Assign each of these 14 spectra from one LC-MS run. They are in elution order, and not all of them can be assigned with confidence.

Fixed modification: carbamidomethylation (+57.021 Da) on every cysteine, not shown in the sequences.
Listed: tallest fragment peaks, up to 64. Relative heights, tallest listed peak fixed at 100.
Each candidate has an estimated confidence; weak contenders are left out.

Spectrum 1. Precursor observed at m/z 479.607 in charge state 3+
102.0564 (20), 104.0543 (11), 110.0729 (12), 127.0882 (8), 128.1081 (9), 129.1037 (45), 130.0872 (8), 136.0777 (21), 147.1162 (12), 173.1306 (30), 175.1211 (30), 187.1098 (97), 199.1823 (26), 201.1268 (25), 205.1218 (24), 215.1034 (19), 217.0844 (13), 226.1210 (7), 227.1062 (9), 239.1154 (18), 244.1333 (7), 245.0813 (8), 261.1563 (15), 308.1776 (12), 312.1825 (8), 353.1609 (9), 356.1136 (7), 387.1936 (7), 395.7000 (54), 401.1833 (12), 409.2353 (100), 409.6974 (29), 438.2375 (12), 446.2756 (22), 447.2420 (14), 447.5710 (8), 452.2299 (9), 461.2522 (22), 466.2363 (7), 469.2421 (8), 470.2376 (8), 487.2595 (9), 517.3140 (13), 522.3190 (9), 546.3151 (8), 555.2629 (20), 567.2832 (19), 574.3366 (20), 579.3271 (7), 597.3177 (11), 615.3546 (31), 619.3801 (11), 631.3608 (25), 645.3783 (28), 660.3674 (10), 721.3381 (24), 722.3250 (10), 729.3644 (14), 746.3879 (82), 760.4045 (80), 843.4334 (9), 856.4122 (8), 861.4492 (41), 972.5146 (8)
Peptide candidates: {"LITHNPTNATLNK": "fairly high"}
Modifications: none; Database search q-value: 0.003; Termini: one end was not made by the enzyme; Order not fixed by the main ion series: L1-H4, P6-T7, N8-L11, N12-K13
Labelled peaks: 760.4045 (b7-NH3) | 129.1037 (y1-H2O) | 199.1823 (a2) | 261.1563 (y2) | 110.0729 (imm H) | 660.3674 (y6) | 972.5146 (y9) | 130.0872 (y1-NH3) | 244.1333 (y2-NH3) | 579.3271 (b5)

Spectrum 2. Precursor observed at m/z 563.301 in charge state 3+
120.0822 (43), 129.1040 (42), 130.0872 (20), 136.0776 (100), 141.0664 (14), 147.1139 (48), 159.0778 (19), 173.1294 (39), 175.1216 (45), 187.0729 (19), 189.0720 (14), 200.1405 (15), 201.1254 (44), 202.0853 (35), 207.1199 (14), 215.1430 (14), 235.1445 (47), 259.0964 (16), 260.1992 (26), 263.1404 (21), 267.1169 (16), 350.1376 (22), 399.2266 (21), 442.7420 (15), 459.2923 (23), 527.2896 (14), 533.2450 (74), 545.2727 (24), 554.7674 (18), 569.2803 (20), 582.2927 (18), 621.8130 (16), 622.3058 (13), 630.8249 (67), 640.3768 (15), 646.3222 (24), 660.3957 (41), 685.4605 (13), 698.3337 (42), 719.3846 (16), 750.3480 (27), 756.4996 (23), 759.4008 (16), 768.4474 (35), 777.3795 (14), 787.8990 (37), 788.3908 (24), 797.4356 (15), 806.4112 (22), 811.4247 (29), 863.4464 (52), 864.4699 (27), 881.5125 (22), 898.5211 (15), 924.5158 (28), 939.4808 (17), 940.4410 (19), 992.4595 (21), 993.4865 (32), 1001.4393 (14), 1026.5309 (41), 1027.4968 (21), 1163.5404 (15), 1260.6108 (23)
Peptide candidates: {"LSNLPHSGYSDSAVLK": "high"}
Modifications: none; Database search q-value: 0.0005; Termini: one end was not made by the enzyme; Order not fixed by the main ion series: N3-L4, S10-V14
Labelled peaks: 136.0776 (imm Y) | 630.8249 (y12^2) | 147.1139 (y1) | 201.1254 (b2) | 129.1040 (y1-H2O) | 1026.5309 (y10) | 173.1294 (a2) | 787.8990 (y15^2) | 260.1992 (y2) | 1260.6108 (y12) | 806.4112 (b8) | 130.0872 (y1-NH3) | 582.2927 (y11^2) | 939.4808 (y9) | 621.8130 (y12-H2O^2) | 719.3846 (y7) | 622.3058 (y12-NH3^2)

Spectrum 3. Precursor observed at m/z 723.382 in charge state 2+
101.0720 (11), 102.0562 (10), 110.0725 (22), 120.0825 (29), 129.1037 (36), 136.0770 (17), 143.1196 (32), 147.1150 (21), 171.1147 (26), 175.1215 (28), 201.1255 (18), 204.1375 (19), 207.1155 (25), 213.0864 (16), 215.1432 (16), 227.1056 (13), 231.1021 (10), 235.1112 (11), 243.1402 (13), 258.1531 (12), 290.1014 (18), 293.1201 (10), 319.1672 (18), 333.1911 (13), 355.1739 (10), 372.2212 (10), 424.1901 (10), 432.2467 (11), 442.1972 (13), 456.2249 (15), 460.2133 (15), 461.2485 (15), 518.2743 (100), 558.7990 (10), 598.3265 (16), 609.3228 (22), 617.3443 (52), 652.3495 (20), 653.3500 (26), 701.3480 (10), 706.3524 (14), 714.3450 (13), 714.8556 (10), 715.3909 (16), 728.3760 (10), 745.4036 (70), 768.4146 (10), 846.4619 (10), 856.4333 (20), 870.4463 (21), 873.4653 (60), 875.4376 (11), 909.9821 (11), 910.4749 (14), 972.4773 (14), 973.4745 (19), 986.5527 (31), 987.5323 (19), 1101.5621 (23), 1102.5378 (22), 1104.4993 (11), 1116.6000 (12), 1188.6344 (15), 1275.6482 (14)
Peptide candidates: {"GLSSDLQQVGGASAR": "high"}
Modifications: none; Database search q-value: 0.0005; Termini: one end was not made by the enzyme; Order not fixed by the main ion series: G1-L2, G11-A12, S13-A14
Labelled peaks: 518.2743 (y6) | 745.4036 (y8) | 873.4653 (y9) | 617.3443 (y7) | 143.1196 (a2) | 986.5527 (y10) | 175.1215 (y1) | 171.1147 (b2) | 1101.5621 (y11) | 856.4333 (y9-NH3) | 201.1255 (int. LS) | 290.1014 (int. SSD) | 461.2485 (y5) | 460.2133 (b5) | 1275.6482 (y13) | 910.4749 (b9-H2O) | 333.1911 (y3) | 442.1972 (b5-H2O) | 101.0720 (imm Q) | 714.8556 (precursor-NH3^2) | 701.3480 (b7) | 728.3760 (y8-NH3)

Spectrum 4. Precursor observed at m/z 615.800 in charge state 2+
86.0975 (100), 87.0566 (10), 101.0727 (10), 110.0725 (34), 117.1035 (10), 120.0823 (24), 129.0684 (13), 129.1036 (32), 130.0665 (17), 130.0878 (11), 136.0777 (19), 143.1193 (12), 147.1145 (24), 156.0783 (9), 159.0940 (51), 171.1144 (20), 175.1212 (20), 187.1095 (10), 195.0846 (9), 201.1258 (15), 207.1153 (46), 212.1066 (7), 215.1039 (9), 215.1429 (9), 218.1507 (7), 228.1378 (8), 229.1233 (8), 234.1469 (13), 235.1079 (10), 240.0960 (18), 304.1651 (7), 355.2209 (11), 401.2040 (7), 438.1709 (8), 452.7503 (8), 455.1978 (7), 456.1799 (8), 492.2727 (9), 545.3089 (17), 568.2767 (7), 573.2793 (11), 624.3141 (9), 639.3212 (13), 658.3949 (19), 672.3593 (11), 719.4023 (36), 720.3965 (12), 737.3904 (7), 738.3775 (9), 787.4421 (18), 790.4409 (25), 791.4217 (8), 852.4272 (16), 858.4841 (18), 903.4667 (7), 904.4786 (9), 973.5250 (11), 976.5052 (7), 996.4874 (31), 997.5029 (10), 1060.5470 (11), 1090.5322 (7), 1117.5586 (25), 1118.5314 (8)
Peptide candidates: {"SFGSDLNYATR": "medium"}
Labelled peaks: 86.0975 (imm L/I) | 207.1153 (a2) | 719.4023 (y6-H2O) | 996.4874 (y9) | 120.0823 (imm F) | 175.1212 (y1) | 136.0777 (imm Y) | 852.4272 (y7) | 87.0566 (imm N) | 235.1079 (b2) | 624.3141 (y5) | 737.3904 (y6)

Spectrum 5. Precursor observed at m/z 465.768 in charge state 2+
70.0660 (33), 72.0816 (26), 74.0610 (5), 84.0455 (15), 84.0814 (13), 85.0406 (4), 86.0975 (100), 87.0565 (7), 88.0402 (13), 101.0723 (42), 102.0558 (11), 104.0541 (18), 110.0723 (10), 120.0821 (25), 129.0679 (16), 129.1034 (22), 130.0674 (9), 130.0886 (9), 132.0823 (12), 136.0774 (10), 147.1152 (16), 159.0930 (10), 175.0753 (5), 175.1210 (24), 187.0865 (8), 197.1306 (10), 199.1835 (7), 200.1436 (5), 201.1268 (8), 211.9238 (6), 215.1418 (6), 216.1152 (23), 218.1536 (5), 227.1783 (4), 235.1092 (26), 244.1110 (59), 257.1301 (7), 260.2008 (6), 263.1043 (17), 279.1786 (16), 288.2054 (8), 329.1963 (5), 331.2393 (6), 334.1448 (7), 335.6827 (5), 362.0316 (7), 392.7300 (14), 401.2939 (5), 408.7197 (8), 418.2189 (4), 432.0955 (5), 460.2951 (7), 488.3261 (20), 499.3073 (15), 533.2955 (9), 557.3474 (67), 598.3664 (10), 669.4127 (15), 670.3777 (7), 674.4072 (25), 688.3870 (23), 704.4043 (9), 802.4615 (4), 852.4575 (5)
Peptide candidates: {"GAQWSILR": "high"}
Modifications: none; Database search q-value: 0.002; Termini: one end was not made by the enzyme; Order not fixed by the main ion series: G1-A2
Labelled peaks: 86.0975 (imm L/I) | 101.0723 (a2) | 674.4072 (y5) | 175.1210 (y1) | 488.3261 (y4) | 129.0679 (b2) | 84.0455 (imm Q-NH3) | 392.7300 (y6-H2O^2) | 159.0930 (imm W) | 288.2054 (y2) | 257.1301 (b3) | 329.1963 (y5-NH3^2) | 401.2939 (y3) | 802.4615 (y6)

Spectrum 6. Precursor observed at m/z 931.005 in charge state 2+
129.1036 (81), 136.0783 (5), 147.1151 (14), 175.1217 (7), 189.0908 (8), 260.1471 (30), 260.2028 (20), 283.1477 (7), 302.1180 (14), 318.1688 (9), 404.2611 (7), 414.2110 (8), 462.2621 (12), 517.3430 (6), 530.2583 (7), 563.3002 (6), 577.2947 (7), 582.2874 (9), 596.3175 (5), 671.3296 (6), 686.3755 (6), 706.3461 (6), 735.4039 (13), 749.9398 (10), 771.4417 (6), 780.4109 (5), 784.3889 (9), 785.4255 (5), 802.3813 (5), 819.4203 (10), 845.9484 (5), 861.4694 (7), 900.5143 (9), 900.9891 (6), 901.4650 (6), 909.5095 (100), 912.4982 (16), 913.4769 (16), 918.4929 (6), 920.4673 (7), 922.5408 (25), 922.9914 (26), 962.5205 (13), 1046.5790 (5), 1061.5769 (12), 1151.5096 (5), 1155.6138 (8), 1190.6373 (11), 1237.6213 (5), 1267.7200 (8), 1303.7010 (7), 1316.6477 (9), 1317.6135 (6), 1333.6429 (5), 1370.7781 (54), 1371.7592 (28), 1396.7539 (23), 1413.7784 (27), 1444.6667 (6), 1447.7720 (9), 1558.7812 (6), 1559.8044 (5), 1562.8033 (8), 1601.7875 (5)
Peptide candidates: {"STMK(carb)PVQKVLEDSDLK": "very low", "STMKPVQK(carb)VLEDSDLK": "very low"}
Labelled peaks, assuming the first: 129.1036 (y1-H2O) | 1370.7781 (y12) | 260.2028 (y2) | 147.1151 (y1) | 302.1180 (b3-H2O) | 462.2621 (y4) | 819.4203 (y7) | 189.0908 (b2) | 577.2947 (y5) | 918.4929 (y8) | 771.4417 (y13^2) | 901.4650 (y8-NH3) | 1046.5790 (y9)

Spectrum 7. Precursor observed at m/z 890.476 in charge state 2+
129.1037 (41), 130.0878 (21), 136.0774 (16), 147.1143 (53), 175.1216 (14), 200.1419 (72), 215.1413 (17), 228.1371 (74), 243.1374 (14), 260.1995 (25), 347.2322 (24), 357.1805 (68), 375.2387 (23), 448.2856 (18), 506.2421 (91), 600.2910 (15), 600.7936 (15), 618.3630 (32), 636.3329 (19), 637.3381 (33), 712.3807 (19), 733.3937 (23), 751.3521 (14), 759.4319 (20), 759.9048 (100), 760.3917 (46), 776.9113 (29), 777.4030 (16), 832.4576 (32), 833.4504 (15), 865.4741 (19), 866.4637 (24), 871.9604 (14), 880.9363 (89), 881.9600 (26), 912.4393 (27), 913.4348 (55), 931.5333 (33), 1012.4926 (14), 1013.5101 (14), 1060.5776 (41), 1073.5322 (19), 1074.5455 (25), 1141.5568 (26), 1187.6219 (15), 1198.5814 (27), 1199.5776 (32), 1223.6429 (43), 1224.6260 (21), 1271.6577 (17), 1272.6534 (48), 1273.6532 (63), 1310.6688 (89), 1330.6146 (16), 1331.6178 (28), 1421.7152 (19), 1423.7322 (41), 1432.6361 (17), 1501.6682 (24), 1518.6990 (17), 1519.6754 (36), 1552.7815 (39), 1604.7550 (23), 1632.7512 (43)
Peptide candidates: {"NIELSYEVVDKDSIR": "high"}
Modifications: none; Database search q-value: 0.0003; Termini: one end was not made by the enzyme; Order not fixed by the main ion series: K11-D12, S13-I14
Labelled peaks: 1310.6688 (y11) | 228.1371 (b2) | 200.1419 (a2) | 357.1805 (b3) | 1273.6532 (b11-NH3) | 1272.6534 (b11-H2O) | 1223.6429 (y10) | 1060.5776 (y9) | 1552.7815 (y13) | 931.5333 (y8) | 637.3381 (b11-NH3^2) | 618.3630 (y5) | 832.4576 (y7) | 776.9113 (y13^2) | 881.9600 (precursor-NH3^2) | 375.2387 (y3) | 733.3937 (y6) | 712.3807 (y12^2) | 215.1413 (int. IE-CO) | 136.0774 (imm Y) | 833.4504 (y14^2) | 243.1374 (int. IE) | 175.1216 (y1)

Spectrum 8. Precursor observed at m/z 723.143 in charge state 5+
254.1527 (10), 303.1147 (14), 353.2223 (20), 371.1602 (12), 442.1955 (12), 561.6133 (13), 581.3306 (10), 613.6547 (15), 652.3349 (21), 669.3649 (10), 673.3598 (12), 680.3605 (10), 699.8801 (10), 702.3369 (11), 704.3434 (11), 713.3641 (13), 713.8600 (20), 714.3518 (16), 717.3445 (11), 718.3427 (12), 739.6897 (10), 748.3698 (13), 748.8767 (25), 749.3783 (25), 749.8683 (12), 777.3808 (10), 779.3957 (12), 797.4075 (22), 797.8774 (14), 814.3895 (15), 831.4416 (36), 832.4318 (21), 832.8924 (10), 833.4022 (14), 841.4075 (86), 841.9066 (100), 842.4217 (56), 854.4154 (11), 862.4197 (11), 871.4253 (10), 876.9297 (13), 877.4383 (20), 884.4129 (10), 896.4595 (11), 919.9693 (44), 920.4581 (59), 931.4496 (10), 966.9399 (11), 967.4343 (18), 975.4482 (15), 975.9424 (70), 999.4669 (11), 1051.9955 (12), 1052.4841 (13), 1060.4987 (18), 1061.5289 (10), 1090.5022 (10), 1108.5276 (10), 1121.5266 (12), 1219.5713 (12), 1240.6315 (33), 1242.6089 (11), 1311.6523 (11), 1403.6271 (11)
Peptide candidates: {"GCSKPLCCSCALLDSSHSELKCDISAEIQQR isolated at M+2": "low"}
Labelled peaks: 831.4416 (y7) | 814.3895 (y7-NH3) | 1219.5713 (y10) | 673.3598 (y5) | 1051.9955 (y18^2) | 1108.5276 (y19^2)

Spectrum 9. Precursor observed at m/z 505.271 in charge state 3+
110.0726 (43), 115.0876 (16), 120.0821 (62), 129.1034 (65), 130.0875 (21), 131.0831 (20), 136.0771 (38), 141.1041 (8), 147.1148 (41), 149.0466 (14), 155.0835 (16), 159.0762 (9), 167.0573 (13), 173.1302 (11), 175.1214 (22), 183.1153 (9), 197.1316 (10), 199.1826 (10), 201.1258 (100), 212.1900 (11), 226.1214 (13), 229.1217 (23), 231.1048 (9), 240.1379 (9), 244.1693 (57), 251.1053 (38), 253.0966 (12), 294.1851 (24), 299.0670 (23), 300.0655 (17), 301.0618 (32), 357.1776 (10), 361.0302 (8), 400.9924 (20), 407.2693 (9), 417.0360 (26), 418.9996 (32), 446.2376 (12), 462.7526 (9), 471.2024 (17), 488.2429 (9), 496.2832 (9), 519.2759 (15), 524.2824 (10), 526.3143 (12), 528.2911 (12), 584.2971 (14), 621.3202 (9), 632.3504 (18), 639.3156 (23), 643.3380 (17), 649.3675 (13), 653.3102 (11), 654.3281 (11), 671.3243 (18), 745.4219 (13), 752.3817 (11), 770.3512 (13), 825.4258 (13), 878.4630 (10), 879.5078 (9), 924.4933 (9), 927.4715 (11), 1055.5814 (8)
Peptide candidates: {"DLTEKDYEILFK": "high"}
Modifications: none; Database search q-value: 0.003; Termini: one end was not made by the enzyme; Order not fixed by the main ion series: D1-L2, T3-E4, D6-I9
Labelled peaks: 201.1258 (a2) | 129.1034 (y1-H2O) | 120.0821 (imm F) | 147.1148 (y1) | 136.0771 (imm Y) | 294.1851 (y2) | 229.1217 (b2) | 130.0875 (y1-NH3) | 643.3380 (y10^2) | 584.2971 (y9-NH3^2) | 528.2911 (y8^2) | 927.4715 (y7) | 407.2693 (y3) | 1055.5814 (y8)

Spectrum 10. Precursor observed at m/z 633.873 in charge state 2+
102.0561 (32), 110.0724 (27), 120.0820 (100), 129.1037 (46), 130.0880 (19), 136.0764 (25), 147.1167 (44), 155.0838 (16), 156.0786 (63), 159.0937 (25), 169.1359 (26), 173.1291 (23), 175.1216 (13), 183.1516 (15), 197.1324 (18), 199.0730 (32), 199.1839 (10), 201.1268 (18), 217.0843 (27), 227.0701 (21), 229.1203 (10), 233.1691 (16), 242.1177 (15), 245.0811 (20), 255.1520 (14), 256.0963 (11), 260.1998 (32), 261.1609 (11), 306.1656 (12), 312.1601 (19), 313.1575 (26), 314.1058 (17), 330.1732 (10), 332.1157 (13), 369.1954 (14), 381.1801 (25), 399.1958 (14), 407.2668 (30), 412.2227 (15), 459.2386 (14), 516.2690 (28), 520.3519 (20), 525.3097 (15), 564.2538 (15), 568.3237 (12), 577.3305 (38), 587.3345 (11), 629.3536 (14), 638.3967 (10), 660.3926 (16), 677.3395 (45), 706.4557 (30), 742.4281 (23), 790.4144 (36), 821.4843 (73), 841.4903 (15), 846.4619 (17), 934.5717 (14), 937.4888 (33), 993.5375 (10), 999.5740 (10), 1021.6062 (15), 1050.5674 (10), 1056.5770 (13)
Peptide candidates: {"IPGSAVLIFNVH": "high"}
Modifications: none; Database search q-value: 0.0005; Termini: one end was not made by the enzyme; Order not fixed by the main ion series: S4-A5
Labelled peaks: 120.0820 (imm F) | 156.0786 (y1) | 577.3305 (y11^2) | 516.2690 (y4) | 110.0724 (imm H) | 742.4281 (y6) | 183.1516 (a2) | 412.2227 (int. PGSAV) | 525.3097 (b6) | 841.4903 (y7) | 242.1177 (int. PGS) | 369.1954 (y3) | 629.3536 (y5) | 255.1520 (y2) | 1056.5770 (y10) | 568.3237 (y11-H2O^2) | 638.3967 (b7) | 999.5740 (y9)

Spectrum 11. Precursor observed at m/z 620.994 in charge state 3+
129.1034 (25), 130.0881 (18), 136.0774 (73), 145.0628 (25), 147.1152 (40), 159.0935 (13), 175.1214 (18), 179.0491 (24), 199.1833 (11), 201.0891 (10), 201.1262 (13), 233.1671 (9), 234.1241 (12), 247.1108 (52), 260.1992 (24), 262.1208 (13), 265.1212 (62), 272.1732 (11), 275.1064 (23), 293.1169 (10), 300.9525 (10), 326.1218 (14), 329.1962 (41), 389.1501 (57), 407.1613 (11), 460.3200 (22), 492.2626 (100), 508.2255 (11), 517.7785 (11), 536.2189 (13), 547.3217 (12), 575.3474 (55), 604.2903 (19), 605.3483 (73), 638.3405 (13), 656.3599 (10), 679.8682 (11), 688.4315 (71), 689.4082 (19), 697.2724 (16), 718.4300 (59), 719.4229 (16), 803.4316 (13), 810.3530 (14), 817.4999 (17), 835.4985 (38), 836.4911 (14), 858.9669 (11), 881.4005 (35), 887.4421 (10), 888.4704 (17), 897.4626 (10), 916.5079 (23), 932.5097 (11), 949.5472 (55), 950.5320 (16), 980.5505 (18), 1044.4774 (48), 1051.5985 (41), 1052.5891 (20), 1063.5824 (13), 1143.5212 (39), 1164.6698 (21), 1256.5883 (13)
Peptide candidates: {"SGGGDWHIAYVLLYGPR": "high"}
Modifications: none; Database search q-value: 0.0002; Termini: one end was not made by the enzyme; Order not fixed by the main ion series: G3-H7
Labelled peaks: 492.2626 (y4) | 605.3483 (y5) | 136.0774 (imm Y) | 718.4300 (y6) | 1044.4774 (b10) | 329.1962 (y3) | 1051.5985 (y9) | 1143.5212 (b11) | 881.4005 (b9) | 145.0628 (b2) | 1164.6698 (y10) | 175.1214 (y1) | 980.5505 (y8) | 817.4999 (y7) | 697.2724 (b7) | 810.3530 (b8) | 1256.5883 (b12) | 159.0935 (imm W) | 272.1732 (y2) | 517.7785 (y9-NH3^2) | 858.9669 (y15^2) | 887.4421 (y16^2)

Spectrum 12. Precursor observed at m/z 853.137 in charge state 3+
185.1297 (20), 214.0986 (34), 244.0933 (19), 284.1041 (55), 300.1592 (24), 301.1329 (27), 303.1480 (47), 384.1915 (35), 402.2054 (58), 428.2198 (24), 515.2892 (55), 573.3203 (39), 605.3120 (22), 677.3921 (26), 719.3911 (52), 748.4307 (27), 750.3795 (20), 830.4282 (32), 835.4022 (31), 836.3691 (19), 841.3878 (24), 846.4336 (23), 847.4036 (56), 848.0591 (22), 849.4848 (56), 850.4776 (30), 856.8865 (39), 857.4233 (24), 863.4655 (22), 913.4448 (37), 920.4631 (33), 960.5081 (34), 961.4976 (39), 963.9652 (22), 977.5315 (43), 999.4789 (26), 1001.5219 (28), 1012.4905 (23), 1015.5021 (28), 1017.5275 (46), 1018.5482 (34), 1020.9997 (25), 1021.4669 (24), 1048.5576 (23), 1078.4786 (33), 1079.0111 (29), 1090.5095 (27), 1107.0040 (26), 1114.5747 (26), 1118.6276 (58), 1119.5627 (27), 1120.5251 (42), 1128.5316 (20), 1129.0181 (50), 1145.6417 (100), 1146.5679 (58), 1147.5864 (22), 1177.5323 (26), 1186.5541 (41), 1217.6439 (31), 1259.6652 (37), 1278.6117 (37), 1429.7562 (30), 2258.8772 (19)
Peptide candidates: {"AATSAIITNDGIGINPAQTAGNVFLK": "fairly high"}
Modifications: none; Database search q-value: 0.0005; Termini: one end was not made by the enzyme; Order not fixed by the main ion series: A1-A5, I7-G11, G13-I14, G21-K26
Labelled peaks: 1145.6417 (y11) | 402.2054 (b5) | 849.4848 (y8) | 515.2892 (b6) | 977.5315 (y9) | 573.3203 (y11^2) | 1259.6652 (y12) | 384.1915 (b5-H2O) | 960.5081 (y9-NH3) | 1429.7562 (y14) | 1015.5021 (b11) | 748.4307 (y7) | 677.3921 (y6) | 1048.5576 (y10)

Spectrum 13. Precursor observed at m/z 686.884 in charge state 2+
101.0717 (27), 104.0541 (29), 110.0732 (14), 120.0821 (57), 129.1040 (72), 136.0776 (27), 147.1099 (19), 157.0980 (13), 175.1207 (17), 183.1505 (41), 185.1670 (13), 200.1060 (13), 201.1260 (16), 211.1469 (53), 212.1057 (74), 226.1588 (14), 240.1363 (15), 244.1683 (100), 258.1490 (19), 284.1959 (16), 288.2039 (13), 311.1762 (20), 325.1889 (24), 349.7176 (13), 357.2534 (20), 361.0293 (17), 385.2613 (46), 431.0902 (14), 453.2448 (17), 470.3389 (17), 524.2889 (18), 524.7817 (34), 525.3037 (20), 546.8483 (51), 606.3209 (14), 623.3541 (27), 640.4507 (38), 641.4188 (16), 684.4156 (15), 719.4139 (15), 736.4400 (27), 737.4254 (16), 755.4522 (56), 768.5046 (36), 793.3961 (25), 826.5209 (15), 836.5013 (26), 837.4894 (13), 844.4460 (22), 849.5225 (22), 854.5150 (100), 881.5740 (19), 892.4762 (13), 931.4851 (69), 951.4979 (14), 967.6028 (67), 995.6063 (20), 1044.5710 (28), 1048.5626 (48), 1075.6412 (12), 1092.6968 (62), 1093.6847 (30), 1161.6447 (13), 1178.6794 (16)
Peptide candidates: {"GVTALSCWLPLR": "high"}
Modifications: only the fixed ones; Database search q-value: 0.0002; Termini: one end was not made by the enzyme; Order not fixed by the main ion series: G1-V2, W8-L9
Labelled peaks: 129.1040 (a2) | 931.4851 (y7) | 385.2613 (y3) | 1044.5710 (y8) | 844.4460 (y6) | 311.1762 (b4-H2O) | 258.1490 (b3) | 175.1207 (y1) | 240.1363 (b3-H2O) | 684.4156 (y5) | 157.0980 (b2) | 288.2039 (y2)

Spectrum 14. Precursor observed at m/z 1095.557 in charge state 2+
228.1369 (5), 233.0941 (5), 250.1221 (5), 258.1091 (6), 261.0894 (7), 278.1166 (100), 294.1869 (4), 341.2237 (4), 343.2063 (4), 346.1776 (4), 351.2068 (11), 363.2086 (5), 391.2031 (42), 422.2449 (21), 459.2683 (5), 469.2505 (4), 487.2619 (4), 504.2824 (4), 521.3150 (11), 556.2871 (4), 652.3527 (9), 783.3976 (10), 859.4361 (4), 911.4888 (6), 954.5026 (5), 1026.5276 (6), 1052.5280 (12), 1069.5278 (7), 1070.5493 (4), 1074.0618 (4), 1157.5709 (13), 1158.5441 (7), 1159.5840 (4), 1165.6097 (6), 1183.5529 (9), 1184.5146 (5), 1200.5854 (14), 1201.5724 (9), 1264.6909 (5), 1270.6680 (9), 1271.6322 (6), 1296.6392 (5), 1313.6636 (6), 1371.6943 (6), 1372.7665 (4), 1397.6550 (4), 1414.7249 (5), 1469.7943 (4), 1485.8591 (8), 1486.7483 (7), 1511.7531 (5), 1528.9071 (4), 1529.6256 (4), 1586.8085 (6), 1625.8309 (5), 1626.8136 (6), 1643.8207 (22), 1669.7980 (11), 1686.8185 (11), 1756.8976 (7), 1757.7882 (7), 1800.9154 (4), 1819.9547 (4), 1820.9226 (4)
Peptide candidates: {"YNILGTNTIMDK(carb)MMVAGFK": "fairly high"}
Modifications: carbamylation on K12; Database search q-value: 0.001; Order not fixed by the main ion series: Y1-N2, G5-T8, I9-M10, F18-K19
Labelled peaks: 278.1166 (b2) | 391.2031 (b3) | 422.2449 (y4) | 1669.7980 (b14) | 351.2068 (y3) | 521.3150 (y5) | 1686.8185 (y15) | 783.3976 (y7) | 652.3527 (y6) | 1183.5529 (y10-NH3) | 261.0894 (b2-NH3) | 1069.5278 (y9) | 1313.6636 (y11) | 1296.6392 (y11-NH3) | 228.1369 (int. NI) | 363.2086 (a3) | 954.5026 (y8) | 250.1221 (a2) | 294.1869 (y2) | 859.4361 (b8-H2O) | 504.2824 (b4) | 341.2237 (int. NIL) | 487.2619 (b4-NH3)

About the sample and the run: This one is from Homo sapiens. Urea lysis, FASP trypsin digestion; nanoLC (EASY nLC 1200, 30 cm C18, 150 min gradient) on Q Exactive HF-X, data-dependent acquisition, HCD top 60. Sample conditions: strain: HK-2; material: cells. Digested with trypsin. Method used for fragmentation: HCD.